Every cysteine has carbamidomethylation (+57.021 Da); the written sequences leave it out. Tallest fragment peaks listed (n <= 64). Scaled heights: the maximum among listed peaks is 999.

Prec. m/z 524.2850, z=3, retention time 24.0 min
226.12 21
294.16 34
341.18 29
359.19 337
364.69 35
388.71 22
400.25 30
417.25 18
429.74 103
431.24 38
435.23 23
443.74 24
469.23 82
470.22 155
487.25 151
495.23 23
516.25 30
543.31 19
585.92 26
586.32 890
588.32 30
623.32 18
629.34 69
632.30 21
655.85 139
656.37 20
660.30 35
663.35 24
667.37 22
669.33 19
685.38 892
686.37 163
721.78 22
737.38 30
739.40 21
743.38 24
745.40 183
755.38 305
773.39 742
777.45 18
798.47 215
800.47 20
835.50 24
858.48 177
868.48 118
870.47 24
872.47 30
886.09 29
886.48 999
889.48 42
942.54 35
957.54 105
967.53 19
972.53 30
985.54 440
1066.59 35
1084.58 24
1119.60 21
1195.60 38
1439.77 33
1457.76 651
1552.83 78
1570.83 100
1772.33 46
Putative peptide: IFRPDGSLVVQPDK
Confidence: 0.99
Mods: none; Mass error: -11.6 ppm; Share of listed intensity explained: 84%; Bond coverage: 9 of 13; Organism: Periconia digitata
Fragment assignments:
226.12 QP internal
341.18 y3-H2O
359.19 y3
435.23 b8-NH3++
443.74 b8++
470.22 y4-NH3
487.25 y4
586.32 y5
629.34 b5
655.85 y12++
667.37 y6-H2O
669.33 b6-NH3
685.38 y6
686.37 b6
745.40 a7
755.38 b7-H2O
773.39 b7
798.47 y7
858.48 a8
868.48 b8-H2O
886.48 b8
942.54 y9
967.53 b9-H2O
985.54 b9
1066.59 b10-H2O
1439.77 y13-H2O
1457.76 y13

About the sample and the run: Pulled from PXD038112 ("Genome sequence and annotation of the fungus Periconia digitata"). Taxon: Periconia digitata. Conditions of this sample: strain: Y3 (CNCM I-4278); material: mycelium. The peptides result from digestion with trypsin. Instrument used: timsTOF Pro.